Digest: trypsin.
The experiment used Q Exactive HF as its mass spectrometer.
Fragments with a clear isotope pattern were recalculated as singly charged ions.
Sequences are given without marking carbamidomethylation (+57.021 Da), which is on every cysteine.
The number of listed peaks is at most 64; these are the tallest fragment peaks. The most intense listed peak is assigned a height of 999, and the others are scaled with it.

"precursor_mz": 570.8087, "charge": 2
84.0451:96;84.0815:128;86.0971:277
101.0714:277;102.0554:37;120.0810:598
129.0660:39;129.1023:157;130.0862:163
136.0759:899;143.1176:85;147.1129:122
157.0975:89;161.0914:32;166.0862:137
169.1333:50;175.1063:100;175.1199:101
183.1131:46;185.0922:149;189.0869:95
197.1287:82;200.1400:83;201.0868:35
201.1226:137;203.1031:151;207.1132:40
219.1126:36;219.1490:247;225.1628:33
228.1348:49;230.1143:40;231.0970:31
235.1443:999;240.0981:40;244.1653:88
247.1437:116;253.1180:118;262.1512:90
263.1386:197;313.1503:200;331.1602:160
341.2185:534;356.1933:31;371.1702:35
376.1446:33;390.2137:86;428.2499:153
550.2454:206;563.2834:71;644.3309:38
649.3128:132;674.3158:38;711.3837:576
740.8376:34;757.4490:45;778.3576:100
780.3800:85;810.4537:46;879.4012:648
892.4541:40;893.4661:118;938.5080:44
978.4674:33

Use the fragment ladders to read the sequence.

A neutral mass of 1139.603 Da follows from the precursor at m/z 570.8087 with charge 2+.

y ions: C-terminus first, starting mass water plus a proton (19.018):
y1 147.1129: +128.0951 = K
y2 244.1653: +97.0524 = P
y3 341.2185: +97.0532 = P
y4 428.2499: +87.0314 = S
y6 711.3837: +283.1338 = possibly P + W
y7 810.4537: +99.0700 = V
y8 938.5080: +128.0543 = Q
What is left from the last y ion to MH+: 202.10 = a gap consistent with T + T

b-ion series, N-terminus onward, starting at 1.007 (a proton):
b2 203.1031: +202.0958 = possibly A + M, or T + T
b3 331.1602: +128.0571 = Q

Sequence with mass gaps: [202.0958 Da]QV[283.1338 Da]SPPK.

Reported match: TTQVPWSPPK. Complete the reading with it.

202.0958 Da is TT, whose residues add up to 202.095.
283.1338 Da is PW, whose residues add up to 283.132.
Calculated mass 1139.598 Da; observed 1139.603 Da.

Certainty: 0.99
Annotation: 711.38: y6, 341.22: y3, 101.07: imm Q, 313.15: b3-H2O, 130.09: y1-NH3, 331.16: b3, 129.10: y1-H2O, 428.25: y4, 203.10: b2, 185.09: b2-H2O, 84.08: imm K-NH3, 147.11: y1, 175.11: a2, 84.05: imm Q-NH3, 244.17: y2, 810.45: y7, 938.51: y8, 371.17: int(PWS), 356.19: y6^2+